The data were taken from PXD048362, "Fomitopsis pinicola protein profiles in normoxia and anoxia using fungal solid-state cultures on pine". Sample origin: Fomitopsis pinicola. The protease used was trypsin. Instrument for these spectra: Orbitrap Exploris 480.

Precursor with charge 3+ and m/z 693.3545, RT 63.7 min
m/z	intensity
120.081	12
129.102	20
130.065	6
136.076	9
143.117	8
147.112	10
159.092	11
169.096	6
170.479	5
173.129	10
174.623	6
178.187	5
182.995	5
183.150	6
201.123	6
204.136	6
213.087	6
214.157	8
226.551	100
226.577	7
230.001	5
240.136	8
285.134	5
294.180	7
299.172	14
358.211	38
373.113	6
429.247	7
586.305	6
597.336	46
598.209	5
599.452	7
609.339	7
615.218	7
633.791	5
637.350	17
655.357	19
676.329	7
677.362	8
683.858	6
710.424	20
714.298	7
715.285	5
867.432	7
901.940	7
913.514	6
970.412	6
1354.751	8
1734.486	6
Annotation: 597.336 -> y_7+, 358.211 -> y_4+, 129.102 -> y_1-H2O+, 710.424 -> y_8+, 655.357 -> b_6+, 637.350 -> b_6-H2O+, 299.172 -> y_7++, 120.081 -> F immonium, 147.112 -> y_1+, 240.136 -> int(PAA), 615.218 -> int(PDC(cam)QN), 867.432 -> b_8+, 429.247 -> y_5+, 204.136 -> y_2+, 285.134 -> b_2+
Peptide matches: {"FHGLSIPDC(cam)QNVLPAAPGGK": "90%"}
Modified residues: carbamidomethylation on C9
Molecular formula: C92H144N26O27S
Theoretical neutral mass: 2077.0415 Da
Error: +0.1 ppm
Explained intensity: 43%
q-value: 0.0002
Protein: Citrate synthase (FOMPIDRAFT_1044595, S8EPS7)
Location: 88-107